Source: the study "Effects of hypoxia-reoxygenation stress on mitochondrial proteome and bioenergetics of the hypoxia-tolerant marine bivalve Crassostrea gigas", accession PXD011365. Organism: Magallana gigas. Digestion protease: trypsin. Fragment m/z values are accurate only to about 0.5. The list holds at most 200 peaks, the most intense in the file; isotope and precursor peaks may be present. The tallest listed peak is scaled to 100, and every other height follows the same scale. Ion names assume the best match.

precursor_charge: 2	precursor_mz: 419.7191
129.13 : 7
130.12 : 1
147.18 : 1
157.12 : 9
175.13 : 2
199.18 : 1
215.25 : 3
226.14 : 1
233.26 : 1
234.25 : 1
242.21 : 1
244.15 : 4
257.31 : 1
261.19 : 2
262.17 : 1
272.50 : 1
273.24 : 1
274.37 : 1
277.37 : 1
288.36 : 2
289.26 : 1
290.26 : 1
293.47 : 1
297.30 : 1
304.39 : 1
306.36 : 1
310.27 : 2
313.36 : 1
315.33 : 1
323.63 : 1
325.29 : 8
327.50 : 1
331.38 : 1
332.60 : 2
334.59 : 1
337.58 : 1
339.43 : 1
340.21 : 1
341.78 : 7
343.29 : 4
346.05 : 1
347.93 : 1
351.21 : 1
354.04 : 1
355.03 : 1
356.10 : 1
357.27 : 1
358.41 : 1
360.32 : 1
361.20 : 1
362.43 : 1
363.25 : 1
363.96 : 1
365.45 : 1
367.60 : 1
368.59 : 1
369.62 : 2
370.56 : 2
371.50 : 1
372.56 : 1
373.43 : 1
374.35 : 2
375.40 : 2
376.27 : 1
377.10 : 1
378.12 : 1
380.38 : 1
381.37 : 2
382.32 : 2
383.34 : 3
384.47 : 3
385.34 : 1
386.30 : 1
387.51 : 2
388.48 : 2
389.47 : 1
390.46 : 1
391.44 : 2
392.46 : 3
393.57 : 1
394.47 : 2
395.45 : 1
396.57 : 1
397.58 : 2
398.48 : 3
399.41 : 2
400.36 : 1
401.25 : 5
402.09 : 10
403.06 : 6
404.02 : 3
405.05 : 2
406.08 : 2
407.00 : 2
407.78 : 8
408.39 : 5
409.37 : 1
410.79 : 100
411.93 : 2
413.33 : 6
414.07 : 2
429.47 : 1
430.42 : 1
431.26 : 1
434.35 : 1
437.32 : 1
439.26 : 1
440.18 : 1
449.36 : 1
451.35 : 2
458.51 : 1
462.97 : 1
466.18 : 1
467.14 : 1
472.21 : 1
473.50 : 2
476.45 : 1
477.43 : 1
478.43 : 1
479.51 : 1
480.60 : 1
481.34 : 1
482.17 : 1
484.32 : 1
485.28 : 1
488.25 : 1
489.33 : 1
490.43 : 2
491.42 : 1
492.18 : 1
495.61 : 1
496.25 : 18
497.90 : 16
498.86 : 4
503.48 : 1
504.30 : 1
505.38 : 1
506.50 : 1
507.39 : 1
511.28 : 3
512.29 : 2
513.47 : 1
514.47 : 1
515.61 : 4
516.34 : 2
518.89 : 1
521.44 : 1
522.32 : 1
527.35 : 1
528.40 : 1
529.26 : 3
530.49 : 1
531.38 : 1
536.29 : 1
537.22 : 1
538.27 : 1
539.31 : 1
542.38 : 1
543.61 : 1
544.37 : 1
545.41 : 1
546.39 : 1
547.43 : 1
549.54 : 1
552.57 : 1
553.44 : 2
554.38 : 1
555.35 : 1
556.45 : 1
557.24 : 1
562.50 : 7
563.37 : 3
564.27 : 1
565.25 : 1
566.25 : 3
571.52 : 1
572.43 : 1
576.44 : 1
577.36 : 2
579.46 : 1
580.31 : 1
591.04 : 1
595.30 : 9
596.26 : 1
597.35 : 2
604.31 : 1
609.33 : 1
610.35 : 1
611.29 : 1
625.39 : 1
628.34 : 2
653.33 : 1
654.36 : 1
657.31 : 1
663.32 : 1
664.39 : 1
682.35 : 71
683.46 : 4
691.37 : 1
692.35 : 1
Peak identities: y2 310.27 | y4 496.25 | y5 595.30 | y6 682.35 | b2 157.12 | b3 244.15 | b4 343.29 | b6 529.26 | b4-H2O 325.29 | b6-H2O 511.28 | p-H2O(2+) 410.79 | y5 isotope 596.26 | y6 isotope 683.46
Top candidate: GVSVGEYK (high, 99%)
Chemical formula: C37H59N9O13
Calculated mass: 837.4232 Da
Share of listed intensity explained: 44%
Cleavages seen: 4 of 7
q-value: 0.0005
Observed mass: 837.424 Da
Order taken from the database: G1-V2, G5-E6, Y7-K8